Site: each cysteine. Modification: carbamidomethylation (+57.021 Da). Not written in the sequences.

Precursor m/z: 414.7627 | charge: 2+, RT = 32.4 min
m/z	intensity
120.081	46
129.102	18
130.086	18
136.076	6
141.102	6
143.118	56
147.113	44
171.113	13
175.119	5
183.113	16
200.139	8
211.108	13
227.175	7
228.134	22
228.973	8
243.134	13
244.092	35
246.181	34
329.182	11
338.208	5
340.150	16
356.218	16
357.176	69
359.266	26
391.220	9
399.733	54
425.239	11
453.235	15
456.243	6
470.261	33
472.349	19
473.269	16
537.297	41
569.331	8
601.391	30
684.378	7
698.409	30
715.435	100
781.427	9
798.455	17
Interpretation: INELIVK, 0.50; alternatively INELLVK, 0.50
What each peak is for the leading candidate: y1-H2O (129.102), y1-NH3 (130.086), y1 (147.113), a2 (200.139), b2-NH3 (211.108), internal LI (227.175), b2 (228.134), internal EL (243.134), internal NE (244.092), y2 (246.181), a3 (329.182), internal ELI-H2O (338.208), b3-NH3 (340.150), internal ELI (356.218), b3 (357.176), y3 (359.266), b4-NH3 (453.235), b4 (470.261), y4 (472.349), y5 (601.391), y6-NH3 (698.409), y6 (715.435)

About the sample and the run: The sample: organism: Metallosphaera javensis and Candidatus Micrarchaeota ARM-1; material: whole cells; treatment: co-culture with symbiont ARM-1. The protease used was trypsin. For these measurements the instrument was Orbitrap Exploris 480 and fragmentation was done by HCD.